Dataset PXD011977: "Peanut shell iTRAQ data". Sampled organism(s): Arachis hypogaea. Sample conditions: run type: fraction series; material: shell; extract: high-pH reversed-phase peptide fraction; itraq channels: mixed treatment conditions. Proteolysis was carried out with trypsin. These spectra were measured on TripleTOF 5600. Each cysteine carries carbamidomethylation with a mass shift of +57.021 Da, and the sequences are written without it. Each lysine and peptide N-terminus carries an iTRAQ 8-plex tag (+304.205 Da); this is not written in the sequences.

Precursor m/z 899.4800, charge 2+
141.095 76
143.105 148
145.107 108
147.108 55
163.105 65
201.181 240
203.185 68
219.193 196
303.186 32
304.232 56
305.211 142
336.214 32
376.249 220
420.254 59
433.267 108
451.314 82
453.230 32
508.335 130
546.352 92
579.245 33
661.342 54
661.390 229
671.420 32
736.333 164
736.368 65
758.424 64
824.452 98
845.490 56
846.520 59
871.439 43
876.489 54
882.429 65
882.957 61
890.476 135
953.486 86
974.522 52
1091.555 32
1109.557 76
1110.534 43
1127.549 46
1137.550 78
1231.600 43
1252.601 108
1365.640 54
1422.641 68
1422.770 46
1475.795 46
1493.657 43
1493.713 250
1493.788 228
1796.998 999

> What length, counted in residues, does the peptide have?
Its length is 11 residues.

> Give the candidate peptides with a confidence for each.
AGIDYESSYGK, 0.99

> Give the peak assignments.
- 451.31: y1 +K
- 508.34: y2 +G
- 758.42: y4 +SY
- 974.52: y6 +ES
- 1252.60: y8 +DY
- 376.25: b1 +A
- 433.27: b2 +G
- 546.35: b3 +I
- 661.39: b4 +D
- 824.45: b5 +Y
- 953.49: b6 +E
- 1127.55: b8 +SS
- 1109.56: b8-H2O
- 890.48: p-H2O++
- 305.21: cleaved tag

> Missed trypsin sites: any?
No missed cleavages.

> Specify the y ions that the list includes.
y1, y2, y4, y6 and y8.

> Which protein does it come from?
Zinc finger CCCH domain-containing protein (Ahy_B02g059375, A0A445AGQ0), residues 128 to 138 (other genes whose proteins hold it: 1).